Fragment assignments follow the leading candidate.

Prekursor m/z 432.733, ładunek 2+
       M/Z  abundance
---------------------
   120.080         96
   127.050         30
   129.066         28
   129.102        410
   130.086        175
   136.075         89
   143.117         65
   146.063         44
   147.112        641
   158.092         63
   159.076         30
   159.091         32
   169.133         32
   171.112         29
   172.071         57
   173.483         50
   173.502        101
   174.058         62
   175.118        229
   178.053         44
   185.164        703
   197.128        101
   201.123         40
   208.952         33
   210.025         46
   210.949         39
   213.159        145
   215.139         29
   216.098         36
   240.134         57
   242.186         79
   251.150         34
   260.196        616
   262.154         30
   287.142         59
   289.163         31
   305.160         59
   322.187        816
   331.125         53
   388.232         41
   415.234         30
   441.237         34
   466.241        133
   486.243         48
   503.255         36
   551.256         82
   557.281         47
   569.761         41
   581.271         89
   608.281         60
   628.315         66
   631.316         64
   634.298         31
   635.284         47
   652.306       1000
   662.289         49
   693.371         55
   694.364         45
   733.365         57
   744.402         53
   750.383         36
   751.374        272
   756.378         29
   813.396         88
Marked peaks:
y1: 175.118
y2: 322.187
y4: 551.256
y5: 652.306
y6: 751.374
b2: 213.159
y1-NH3: 158.092
y2-NH3: 305.160
y5-H2O: 634.298
y5-NH3: 635.284
y6-H2O: 733.365
a2: 185.164
int. VT: 201.123
int. TN: 216.098
int. TND: 331.125
imm. F: 120.080
Potential peptides: {"IVTNDFR": 0.99}
Mods: none
Share of listed intensity explained: 48%
Backbone bonds with an ion: 5 of 6
Protein match: Lysosomal Pro-X carboxypeptidase (Prcp, Q7TMR0)
Observed mass: 863.451 Da
Residues the ladder does not order: N4-D5
Likely interfering peptide: QLTAHLQDVNR [z=3] - y2 289.163, y3 388.232, y4 503.255, y5 631.316, y6 744.402

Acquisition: The sample was obtained from Mus musculus. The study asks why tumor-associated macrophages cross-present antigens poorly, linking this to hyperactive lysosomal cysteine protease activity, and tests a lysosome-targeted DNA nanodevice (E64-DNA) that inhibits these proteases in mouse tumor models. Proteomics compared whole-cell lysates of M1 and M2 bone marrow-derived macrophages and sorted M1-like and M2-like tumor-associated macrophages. Proteins were cut into peptides with trypsin. Spectra from Orbitrap Fusion Lumos, fragmentation method HCD.